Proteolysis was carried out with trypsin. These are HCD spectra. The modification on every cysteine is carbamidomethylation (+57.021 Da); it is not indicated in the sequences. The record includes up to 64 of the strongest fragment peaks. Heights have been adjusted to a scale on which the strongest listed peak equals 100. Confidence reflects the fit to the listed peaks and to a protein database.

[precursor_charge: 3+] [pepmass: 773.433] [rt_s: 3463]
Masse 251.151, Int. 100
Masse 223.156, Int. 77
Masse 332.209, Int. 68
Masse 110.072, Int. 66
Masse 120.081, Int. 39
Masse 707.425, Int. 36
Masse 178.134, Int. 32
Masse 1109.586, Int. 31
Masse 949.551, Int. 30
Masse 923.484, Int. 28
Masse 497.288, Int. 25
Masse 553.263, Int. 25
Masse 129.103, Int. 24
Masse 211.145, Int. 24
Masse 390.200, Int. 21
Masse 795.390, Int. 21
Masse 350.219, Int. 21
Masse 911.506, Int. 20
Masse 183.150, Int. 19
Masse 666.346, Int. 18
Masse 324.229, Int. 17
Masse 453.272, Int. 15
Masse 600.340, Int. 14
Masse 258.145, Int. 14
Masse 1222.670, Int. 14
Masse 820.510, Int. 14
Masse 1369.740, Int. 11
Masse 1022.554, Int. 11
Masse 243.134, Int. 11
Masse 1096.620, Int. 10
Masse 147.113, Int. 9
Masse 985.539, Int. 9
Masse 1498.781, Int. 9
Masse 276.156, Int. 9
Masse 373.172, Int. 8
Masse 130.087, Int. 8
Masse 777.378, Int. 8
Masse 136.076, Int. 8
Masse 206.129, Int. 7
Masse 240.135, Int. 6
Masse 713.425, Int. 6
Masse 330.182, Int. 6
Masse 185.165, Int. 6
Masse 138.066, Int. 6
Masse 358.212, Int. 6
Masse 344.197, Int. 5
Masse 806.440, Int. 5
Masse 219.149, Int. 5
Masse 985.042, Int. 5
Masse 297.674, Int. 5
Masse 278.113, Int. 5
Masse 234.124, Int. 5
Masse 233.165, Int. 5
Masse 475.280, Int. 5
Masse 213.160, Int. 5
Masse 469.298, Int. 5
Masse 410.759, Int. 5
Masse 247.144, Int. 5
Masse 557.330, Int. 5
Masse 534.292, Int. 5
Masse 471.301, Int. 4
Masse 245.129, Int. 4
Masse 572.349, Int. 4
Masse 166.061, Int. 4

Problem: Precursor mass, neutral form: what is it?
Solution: The value is 2317.277 Da, the product of (m/z − 1.00728) and 3.

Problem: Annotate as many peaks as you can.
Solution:
mz,ion
110.072,imm H
120.081,imm F
129.103,y1-H2O+
130.087,y1-NH3+
136.076,imm Y
147.113,y1+
183.150,internal PL-CO
185.165,internal LV-CO
211.145,internal PL
213.160,internal LV
219.149,internal VF-CO
223.156,a2+
243.134,internal LE
245.129,internal FP
247.144,internal VF
251.151,b2+
258.145,y2-H2O+
276.156,y2+
278.113,internal YN
297.674,b5++
324.229,internal PLL
332.209,b3-H2O+
344.197,internal VFP
350.219,b3+
358.212,internal FPL
373.172,y3-NH3+
390.200,y3+
410.759,b7++
453.272,internal PLLE
471.301,internal FPLL
475.280,b8++
497.288,b4+
534.292,internal KEIY
553.263,y4+
600.340,internal PLLEF
666.346,y5+
707.425,b6+
713.425,internal PLLEFL
777.378,y6-H2O+
795.390,y6+
806.440,y13++
820.510,b7+
911.506,y15++
923.484,y7+
949.551,b8+
985.042,y16++
985.539,y16++ 13C
1022.554,y8+
1096.620,b9+
1109.586,y9+
1222.670,y10+
1369.740,y11+
1498.781,y12+

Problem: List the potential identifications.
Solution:
1. HLVFPLLEFLSVKEIYNEK - 99%

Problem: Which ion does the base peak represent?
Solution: The peak at m/z 251.151 is b2+: the first 2 residues (HL), charge 1+.

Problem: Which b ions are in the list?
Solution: b2, b3, b4, b5, b6, b7, b8 and b9.

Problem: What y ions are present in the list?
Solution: y1, y2, y3, y4, y5, y6, y7, y8, y9, y10, y11, y12, y13, y15 and y16.